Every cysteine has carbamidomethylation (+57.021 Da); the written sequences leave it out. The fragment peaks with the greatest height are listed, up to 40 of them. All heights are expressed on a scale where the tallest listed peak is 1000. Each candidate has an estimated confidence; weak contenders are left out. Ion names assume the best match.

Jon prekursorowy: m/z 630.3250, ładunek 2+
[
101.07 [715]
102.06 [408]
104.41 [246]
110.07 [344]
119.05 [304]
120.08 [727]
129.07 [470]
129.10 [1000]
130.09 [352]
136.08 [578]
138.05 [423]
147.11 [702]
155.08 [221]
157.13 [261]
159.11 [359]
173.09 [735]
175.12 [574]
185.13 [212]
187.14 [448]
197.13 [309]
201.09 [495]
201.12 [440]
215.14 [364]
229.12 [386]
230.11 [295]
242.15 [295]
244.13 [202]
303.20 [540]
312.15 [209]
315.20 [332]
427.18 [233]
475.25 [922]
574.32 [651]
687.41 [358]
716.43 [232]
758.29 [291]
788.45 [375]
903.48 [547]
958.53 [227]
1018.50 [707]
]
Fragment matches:
129.10: y1-18
475.25: y5
101.07: a2
1018.50: y10
147.11: y1
574.32: y6
903.48: y9
303.20: y3
129.07: b2
788.45: y8
130.09: y1-17
242.15: b3
Leading candidate: GALDDTIVGDGVK
Reliability: very high
PTMs: none
Chemical formula: C53H90N14O21
Monoisotopic mass: 1258.6405 Da
Precursor error: -4.0 ppm
Explained intensity: 42%
Cleavages seen: 8 of 12
Protein's organism: Bordetella bronchiseptica
Precursor neutral mass: 1258.635 Da
Order not fixed by the main ion series: G1-A2, T6-I7, G9-D10, G11-V12

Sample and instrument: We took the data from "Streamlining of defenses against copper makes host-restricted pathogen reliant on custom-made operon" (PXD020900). The sample is from Bordetella bronchiseptica. Sample details: material: cells; medium: Stainer-Scholte medium. Digested with trypsin. Data acquired on Q Exactive.